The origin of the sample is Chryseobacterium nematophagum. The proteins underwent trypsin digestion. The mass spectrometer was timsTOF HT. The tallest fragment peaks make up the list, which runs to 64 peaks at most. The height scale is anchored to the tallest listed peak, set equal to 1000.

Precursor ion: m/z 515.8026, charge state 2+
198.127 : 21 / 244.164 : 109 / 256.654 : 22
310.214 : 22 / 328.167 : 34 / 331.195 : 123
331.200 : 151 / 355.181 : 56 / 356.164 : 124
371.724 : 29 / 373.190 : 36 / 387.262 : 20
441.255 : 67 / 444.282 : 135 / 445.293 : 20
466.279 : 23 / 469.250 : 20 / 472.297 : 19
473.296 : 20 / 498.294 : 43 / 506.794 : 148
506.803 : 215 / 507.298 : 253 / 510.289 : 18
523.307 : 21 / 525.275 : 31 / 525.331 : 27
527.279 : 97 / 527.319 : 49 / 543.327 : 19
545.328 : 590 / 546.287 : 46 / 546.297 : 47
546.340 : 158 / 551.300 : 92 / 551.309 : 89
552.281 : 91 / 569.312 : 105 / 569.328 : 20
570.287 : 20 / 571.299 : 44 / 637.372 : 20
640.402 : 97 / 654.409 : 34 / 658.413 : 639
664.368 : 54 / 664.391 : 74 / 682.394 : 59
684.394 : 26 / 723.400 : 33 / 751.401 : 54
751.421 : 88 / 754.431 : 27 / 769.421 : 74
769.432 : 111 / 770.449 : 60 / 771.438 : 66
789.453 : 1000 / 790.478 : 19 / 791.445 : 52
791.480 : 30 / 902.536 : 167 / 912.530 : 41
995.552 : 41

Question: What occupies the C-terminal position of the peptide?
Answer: Lysine (K).

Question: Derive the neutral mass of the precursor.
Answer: The neutral mass is 1029.591 Da, from (m/z − 1.00728) × 2.

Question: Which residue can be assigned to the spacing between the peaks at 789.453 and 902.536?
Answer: A gap of 113.083 fits leucine or isoleucine (L/I), residue mass 113.084.

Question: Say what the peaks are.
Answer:
mz,ion
244.164,y2
331.195,y3
444.282,y4
545.328,y5
658.413,y6
789.453,y7
902.536,y8
373.190,b3
527.319,y5-H2O
640.402,y6-H2O
771.438,y7-H2O
355.181,b3-H2O
356.164,b3-NH3
469.250,b4-NH3
569.312,b5-H2O
682.394,b6-H2O
769.432,b7-H2O
506.794,prec-H2O^2

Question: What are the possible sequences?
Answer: QLMLTLSPK (confidence 99%)

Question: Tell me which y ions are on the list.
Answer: y2, y3, y4, y5, y6, y7 and y8.

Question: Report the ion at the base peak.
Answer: m/z 789.453 corresponds to y7, i.e. the last 7 residues (MLTLSPK), charge 1+.

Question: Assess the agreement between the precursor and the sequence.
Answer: The expected m/z is 515.8019, making the error +1.4 ppm.

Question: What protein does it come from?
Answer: DUF4835 family protein (D1631_04150, A0A3M7TDQ2), residues 283 to 291; the same sequence is also encoded elsewhere (other genes: 1).